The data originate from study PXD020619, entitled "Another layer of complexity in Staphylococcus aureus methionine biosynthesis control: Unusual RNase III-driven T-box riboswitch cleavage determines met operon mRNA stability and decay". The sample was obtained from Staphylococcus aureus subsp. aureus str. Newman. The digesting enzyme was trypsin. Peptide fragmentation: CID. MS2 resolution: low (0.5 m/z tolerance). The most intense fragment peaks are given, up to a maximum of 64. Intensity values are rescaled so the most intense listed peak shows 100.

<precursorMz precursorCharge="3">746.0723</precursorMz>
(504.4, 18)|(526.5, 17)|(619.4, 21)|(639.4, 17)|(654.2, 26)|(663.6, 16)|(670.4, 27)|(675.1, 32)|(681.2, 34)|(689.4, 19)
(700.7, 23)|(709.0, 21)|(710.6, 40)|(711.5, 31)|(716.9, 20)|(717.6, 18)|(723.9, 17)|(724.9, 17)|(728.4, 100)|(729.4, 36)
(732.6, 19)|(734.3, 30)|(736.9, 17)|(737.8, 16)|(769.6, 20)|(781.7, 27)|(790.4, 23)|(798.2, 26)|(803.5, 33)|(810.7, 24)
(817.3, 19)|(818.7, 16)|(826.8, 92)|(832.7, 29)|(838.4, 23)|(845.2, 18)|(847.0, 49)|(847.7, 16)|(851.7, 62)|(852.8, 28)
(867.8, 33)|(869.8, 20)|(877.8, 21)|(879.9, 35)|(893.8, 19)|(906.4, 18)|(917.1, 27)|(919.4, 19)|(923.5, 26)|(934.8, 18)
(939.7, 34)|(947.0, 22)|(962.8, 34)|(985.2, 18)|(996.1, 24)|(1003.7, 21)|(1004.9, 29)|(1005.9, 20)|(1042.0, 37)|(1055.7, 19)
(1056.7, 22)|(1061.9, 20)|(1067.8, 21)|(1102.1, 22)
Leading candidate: EVESVIC[Carbamidomethyl]APAIQLDALTTAVK[Label:13C(6)15N(2)]
Confidence: 99%
Molecular formula: C91[13C]6H166N22[15N]2O33S | Theoretical neutral mass: 2235.1912 Da | Precursor error: +1.7 ppm | Intensity explained: 22% | Cleavages seen: 9 of 20 | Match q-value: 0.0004 | Organism: Staphylococcus aureus | Measured neutral mass: 2235.195 Da | Residues whose order the peaks leave open: E1-V2, E3-V5, I6-C7, P9-A10, D14-V20
Marked peaks:
m/z 826.8: y8
m/z 847.0: y16++
m/z 710.6: y14++
m/z 1042.0: b20++
m/z 939.7: y9
m/z 675.1: y13++
m/z 1004.9: y19++
m/z 1056.7: b10
m/z 1067.8: y10
m/z 639.4: b6-H2O